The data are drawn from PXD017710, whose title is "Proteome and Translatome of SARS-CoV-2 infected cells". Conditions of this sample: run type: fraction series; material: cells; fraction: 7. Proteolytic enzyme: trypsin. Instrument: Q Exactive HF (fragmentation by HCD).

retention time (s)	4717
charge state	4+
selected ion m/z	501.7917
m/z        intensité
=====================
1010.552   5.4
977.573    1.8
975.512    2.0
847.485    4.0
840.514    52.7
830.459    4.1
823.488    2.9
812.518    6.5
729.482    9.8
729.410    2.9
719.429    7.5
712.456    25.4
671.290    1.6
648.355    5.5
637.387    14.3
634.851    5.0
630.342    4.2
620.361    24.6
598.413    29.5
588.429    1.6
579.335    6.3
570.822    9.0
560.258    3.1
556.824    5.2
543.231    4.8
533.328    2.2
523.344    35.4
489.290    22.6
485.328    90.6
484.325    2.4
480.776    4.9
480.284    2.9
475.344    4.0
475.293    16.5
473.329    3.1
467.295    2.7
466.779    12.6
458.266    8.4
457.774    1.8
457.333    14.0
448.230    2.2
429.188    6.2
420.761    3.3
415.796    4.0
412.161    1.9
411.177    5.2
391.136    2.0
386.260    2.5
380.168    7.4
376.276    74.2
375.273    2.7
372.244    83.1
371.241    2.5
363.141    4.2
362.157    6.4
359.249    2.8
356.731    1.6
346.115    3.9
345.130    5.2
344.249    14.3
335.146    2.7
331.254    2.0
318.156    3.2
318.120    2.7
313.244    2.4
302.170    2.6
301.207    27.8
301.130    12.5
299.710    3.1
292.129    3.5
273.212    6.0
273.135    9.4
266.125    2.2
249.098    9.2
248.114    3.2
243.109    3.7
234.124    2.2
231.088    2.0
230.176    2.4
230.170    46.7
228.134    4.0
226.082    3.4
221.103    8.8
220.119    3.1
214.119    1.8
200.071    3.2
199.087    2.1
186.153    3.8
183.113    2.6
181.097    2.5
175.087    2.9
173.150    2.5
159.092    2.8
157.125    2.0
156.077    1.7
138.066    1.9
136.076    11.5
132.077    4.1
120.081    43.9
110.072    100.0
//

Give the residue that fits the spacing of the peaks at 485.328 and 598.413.
The residue mass of leucine or isoleucine (L/I) is 113.084, which matches the gap of 113.085.

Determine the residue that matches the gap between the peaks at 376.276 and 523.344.
Gap of 147.068 observed, consistent with residue mass 147.068 for phenylalanine (F).

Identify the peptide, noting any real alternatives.
(+229.16)-AALLNQHYQVNFK(+229.16) [0.99]

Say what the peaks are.
110.072 (Imm-H); 120.081 (Imm-F); 136.076 (Imm-Y); 214.119 (int. VN); 228.134 (int. LN); 230.170 (intact tag); 243.109 (int. NQ); 266.125 (int. QH); 273.135 (int. HY-CO); 273.212 (a1+); 292.129 (int. YQ); 301.130 (int. HY); 301.207 (b1+); 344.249 (a2+); 359.249 (y1-NH3+); 372.244 (b2+); 376.276 (y1+); 380.168 (int. NQH); 429.188 (int. QHY); 457.333 (a3+); 480.284 (b7-H2O++); 480.776 (b7-NH3++); 485.328 (b3+); 489.290 (b7++); 523.344 (y2+); 543.231 (int. NQHY); 570.822 (b8++); 598.413 (b4+); 620.361 (y3-NH3+); 634.851 (b9++); 637.387 (y3+); 712.456 (b5+); 719.429 (y4-NH3+); 812.518 (a6+); 823.488 (b6-NH3+); 840.514 (b6+); 847.485 (y5-NH3+); 977.573 (b7+); 1010.552 (y6-NH3+)

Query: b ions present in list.
b1, b2, b3, b4, b5, b6, b7, b8 and b9.

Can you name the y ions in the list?
y1, y2 and y3.